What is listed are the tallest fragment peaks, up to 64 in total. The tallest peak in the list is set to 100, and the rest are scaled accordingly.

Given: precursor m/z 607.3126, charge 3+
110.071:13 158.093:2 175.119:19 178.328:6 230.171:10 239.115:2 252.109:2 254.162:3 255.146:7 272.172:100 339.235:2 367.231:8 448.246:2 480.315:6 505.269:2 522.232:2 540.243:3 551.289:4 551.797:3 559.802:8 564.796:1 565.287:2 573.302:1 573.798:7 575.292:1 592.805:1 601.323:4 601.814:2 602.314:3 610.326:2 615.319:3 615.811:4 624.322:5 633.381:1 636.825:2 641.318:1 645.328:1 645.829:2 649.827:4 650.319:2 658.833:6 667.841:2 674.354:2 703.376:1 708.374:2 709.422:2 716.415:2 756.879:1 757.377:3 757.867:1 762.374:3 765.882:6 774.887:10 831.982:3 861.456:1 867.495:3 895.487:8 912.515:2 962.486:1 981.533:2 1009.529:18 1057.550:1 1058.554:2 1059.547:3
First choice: [TMT6plex]-HLQTGENHTSVDPR
Assignment confidence: 0.99
Competing matches: n/a
Formula: C73[13C]4H123N24[15N]O26; Calculated mass: 1818.9176 Da; Error: -0.9 ppm; Intensity explained: 77%; Measured neutral mass: 1818.916 Da
Labelled peaks:
- 175.12: y1
- 272.17: y2
- 573.30: y5
- 674.35: y6
- 367.23: b1
- 480.32: b2
- 709.42: b4
- 895.49: b6
- 448.25: b6^2
- 1009.53: b7
- 505.27: b7^2
- 573.80: b8^2
- 624.32: b9^2
- 667.84: b10^2
- 774.89: b12^2
- 158.09: y1-NH3
- 254.16: y2-H2O
- 255.15: y2-NH3
- 564.80: b8-H2O^2
- 565.29: b8-NH3^2
- 615.32: b9-H2O^2
- 615.81: b9-NH3^2
- 658.83: b10-H2O^2
- 708.37: b11-H2O^2
- 765.88: b12-H2O^2
- 339.24: a1
- 867.50: a6
- 981.53: a7
- 239.12: internal HT
- 252.11: internal NH
- 110.07: imm(H)
- 230.17: intact tag

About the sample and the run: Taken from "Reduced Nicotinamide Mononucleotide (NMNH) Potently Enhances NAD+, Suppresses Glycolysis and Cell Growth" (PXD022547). The biological material was derived from Homo sapiens. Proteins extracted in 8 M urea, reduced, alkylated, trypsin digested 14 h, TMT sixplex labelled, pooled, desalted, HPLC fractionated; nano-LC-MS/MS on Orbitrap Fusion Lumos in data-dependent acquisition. Conditions of this sample: material: cultured cells. The peptides come from proteins digested with trypsin. Spectra from Orbitrap Fusion Lumos, fragmentation method HCD.